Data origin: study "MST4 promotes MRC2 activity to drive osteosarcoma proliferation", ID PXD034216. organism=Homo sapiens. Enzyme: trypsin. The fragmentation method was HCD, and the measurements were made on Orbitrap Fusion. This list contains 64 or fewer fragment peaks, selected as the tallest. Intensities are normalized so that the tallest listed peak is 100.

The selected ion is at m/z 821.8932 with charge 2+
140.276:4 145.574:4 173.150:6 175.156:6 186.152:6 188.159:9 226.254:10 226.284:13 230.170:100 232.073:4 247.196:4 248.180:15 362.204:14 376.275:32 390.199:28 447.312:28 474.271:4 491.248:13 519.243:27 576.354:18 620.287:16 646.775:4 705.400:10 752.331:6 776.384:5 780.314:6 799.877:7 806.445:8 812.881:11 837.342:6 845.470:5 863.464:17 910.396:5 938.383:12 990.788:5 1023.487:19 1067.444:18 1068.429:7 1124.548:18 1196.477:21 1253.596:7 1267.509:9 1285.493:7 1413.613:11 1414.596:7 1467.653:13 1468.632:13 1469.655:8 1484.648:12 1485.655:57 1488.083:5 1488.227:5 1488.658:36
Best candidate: (tmt)-C(cam)ETC(cam)GTEEAK(tmt), probability 0.99
PTMs: a TMT 6/10/11-plex tag on the N-terminus, carbamidomethylation on C1, carbamidomethylation on C4 and a TMT 6/10/11-plex tag on K10 | Molecular formula: C60[13C]8H113N15[15N]2O25S2 | Monoisotopic mass: 1641.7744 Da | Explained intensity: 60% | Bond coverage: 9 of 9 | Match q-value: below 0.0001 | Protein match: Box C/D snoRNA protein 1 (ZNHIT6, Q9NWK9) | Species: Homo sapiens
Assignments: y1+ at 376.275 | y2+ at 447.312 | y3+ at 576.354 | y4+ at 705.400 | y5+ at 806.445 | y6+ at 863.464 | y7+ at 1023.487 | y8+ at 1124.548 | y9+ at 1253.596 | b1+ at 390.199 | b2+ at 519.243 | b3+ at 620.287 | b4+ at 780.314 | b5+ at 837.342 | b6+ at 938.383 | b7+ at 1067.444 | b8+ at 1196.477 | b9+ at 1267.509 | a1+ at 362.204 | a2+ at 491.248 | a6+ at 910.396 | precursor-H2O++ at 812.881 | tag ion at 230.170